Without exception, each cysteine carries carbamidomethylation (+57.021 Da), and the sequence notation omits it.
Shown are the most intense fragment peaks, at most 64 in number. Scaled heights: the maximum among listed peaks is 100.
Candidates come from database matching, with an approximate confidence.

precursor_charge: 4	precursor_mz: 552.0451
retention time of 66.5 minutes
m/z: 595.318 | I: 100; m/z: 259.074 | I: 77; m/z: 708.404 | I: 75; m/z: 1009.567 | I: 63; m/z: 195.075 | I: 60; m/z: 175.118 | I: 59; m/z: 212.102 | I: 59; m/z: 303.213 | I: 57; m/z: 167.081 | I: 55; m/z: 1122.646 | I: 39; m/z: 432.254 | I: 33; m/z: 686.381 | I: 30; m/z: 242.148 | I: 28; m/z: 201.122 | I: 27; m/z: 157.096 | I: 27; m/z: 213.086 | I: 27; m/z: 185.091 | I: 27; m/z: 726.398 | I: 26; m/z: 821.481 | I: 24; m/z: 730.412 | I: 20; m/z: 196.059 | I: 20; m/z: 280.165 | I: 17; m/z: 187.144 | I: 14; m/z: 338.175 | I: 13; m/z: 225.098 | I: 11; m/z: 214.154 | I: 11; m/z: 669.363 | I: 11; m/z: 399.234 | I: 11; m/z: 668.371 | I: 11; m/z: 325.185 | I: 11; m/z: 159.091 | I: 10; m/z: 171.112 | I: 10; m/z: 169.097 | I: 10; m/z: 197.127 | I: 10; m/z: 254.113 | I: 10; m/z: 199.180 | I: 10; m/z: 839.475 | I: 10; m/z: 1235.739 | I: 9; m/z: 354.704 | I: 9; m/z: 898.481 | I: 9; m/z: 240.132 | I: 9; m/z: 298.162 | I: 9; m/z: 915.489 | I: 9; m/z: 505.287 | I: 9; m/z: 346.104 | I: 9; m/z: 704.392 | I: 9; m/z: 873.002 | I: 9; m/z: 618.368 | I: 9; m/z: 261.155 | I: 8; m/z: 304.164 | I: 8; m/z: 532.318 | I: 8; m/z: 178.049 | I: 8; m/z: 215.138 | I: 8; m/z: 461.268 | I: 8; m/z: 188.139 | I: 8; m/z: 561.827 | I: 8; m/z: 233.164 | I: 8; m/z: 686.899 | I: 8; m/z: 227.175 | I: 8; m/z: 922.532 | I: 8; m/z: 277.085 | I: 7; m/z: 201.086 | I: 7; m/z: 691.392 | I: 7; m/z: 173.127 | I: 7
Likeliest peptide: EM(+15.99)SPATLSHLLSTLLYEKR
Conf.: 99%
Chemical formula: C97H161N25O31S
Calculated monoisotopic mass: 2204.1511 Da
Precursor mass error: +0.1 ppm
Species: Phaeodactylum tricornutum
Order not shown by the fragments: E1-M2, A5-L7
Fragment ions:
175.12	y1 +R
303.21	y2 +K
432.25	y3 +E
595.32	y4 +Y
298.16	y4++
708.40	y5 +L
354.70	y5++
821.48	y6 +L
922.53	y7 +T
1009.57	y8 +S
505.29	y8++
1122.65	y9 +L
561.83	y9++
1235.74	y10 +L
618.37	y10++
686.90	y11++ +H
730.41	y12++ +S
873.00	y15++ +ATL
461.27	y16++++ +P
277.09	b2 +EM(+15.99)
213.09	b2-CH4SO
259.07	b2-H2O
346.10	b3-H2O
157.10	int SP-CO
167.08	int SP-H2O
169.10	int PA
173.13	int LS-CO
185.09	int SP
187.14	int TL-CO
197.13	int TL-H2O
199.18	int LL-CO
201.12	int LS
215.14	int TL
225.10	int SH
227.18	int LL

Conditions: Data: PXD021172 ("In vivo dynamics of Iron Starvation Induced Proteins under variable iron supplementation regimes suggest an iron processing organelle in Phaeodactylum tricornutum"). This sample is of Phaeodactylum tricornutum origin. Recorded for this sample: material: cells. Peptides were produced with trypsin as the protease. Instrument for these spectra: Q Exactive Plus.